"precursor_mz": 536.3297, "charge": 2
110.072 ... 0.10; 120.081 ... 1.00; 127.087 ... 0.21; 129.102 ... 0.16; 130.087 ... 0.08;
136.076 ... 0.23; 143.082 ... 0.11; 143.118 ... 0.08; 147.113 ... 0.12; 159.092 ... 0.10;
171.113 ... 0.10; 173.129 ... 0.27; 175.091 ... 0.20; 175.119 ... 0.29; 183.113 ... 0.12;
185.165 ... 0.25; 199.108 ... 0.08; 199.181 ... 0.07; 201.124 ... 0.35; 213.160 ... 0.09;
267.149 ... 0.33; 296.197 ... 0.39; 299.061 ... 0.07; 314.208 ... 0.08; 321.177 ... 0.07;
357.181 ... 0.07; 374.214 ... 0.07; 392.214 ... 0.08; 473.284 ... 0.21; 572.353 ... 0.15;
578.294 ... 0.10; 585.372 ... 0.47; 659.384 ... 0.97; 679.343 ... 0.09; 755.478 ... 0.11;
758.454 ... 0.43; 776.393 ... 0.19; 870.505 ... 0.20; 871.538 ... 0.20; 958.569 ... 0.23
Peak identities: 175.119 [y1 +R]; 374.214 [y3 +QA]; 473.284 [y4 +V]; 572.353 [y5 +V]; 659.384 [y6 +S]; 758.454 [y7 +V]; 871.538 [y8 +L]; 958.569 [y9 +S]; 201.124 [b2 +IS]; 314.208 [b3 +L]; 183.113 [b2-H2O]; 296.197 [b3-H2O]; 173.129 [a2]; 185.165 [LV-CO internal]; 213.160 [LV internal]
Peptide call: ISLVSVVQAR
Match probability: 99%
Calculated monoisotopic mass: 1070.6448 Da; Precursor error: +0.0 ppm; Bond coverage: 8 of 9; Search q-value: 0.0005

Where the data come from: Peptides were produced with trypsin as the protease. The measurements were made on Q Exactive.